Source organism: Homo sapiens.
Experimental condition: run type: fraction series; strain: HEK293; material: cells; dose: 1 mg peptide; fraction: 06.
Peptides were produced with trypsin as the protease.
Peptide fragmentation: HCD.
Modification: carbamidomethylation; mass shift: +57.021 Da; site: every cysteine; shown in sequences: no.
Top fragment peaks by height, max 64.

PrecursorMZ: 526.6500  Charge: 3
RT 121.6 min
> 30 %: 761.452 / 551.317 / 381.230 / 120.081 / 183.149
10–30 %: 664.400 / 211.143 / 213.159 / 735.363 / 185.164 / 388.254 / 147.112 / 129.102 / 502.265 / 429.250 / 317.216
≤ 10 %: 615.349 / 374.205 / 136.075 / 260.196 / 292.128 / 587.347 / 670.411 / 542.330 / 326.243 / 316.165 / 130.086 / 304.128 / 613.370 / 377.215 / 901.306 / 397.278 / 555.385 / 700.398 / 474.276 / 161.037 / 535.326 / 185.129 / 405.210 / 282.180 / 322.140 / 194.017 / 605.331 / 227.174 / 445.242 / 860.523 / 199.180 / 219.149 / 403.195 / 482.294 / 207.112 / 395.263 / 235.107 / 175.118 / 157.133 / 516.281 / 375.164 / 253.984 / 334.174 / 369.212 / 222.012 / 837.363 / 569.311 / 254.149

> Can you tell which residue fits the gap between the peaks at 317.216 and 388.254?
A residue mass of 71.037, that of alanine (A), matches the observed gap of 71.038.

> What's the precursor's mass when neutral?
(m/z − 1.00728) × 3 = 1576.928 Da.

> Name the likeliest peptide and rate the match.
VLLASSFVPIYAGLK 0.90

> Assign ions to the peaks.
120.081 imm F
129.102 y1-H2O+
130.086 y1-NH3+
136.075 imm Y
147.112 y1+
157.133 int(LA-CO)
183.149 int(PI-CO)
185.129 int(LA)
185.164 a2+
199.180 int(LL-CO)
207.112 int(SF-CO)
211.143 int(PI)
213.159 b2+
227.174 int(LL)
235.107 int(SF)
260.196 y2+
292.128 int(YAG)
304.128 int(SSF-H2O)
316.165 int(SFV-H2O)
317.216 y3+
322.140 int(SSF)
326.243 b3+
334.174 int(SFV)
374.205 int(PIY)
381.230 y7++
388.254 y4+
397.278 b4+
405.210 int(IYAG)
445.242 int(PIYA)
502.265 int(PIYAG)
551.317 y5+
615.349 int(PIYAGL)
664.400 y6+
700.398 b7-H2O+
761.452 y7+
860.523 y8+